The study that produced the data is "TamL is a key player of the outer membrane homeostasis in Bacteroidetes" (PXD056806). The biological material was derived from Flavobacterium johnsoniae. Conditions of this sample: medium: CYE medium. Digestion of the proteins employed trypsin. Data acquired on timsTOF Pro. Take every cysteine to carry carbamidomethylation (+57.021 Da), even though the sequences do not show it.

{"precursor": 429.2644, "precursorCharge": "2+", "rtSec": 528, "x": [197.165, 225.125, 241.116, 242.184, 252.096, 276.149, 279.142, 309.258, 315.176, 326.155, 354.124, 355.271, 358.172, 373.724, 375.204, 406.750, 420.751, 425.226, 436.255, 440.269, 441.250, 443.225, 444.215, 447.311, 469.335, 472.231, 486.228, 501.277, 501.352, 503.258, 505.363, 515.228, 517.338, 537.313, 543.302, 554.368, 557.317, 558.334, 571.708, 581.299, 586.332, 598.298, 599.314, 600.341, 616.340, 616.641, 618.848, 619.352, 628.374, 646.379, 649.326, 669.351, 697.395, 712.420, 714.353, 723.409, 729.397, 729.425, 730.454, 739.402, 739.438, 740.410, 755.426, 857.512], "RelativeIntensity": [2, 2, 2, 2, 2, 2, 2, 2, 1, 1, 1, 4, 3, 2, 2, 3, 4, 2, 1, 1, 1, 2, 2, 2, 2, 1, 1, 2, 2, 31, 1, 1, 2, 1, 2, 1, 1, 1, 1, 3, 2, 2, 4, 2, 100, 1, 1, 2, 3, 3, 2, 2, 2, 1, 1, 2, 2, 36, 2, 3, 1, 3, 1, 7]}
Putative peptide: KILQAER
P(correct): 0.99
Also possible: none
Molecular formula: C37H68N12O11; Calculated mass: 856.5131 Da; Mass error: +1.4 ppm; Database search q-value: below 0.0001; Observed mass: 856.514 Da
Fragment matches: {"y5": 616.340, "y6": 729.425, "y4": 503.258, "prec-NH3^2+": 420.751, "y5-NH3": 599.314, "b3": 355.271, "y3-NH3": 358.172, "b2": 242.184, "y3": 375.204, "y4-NH3": 486.228, "b5": 554.368}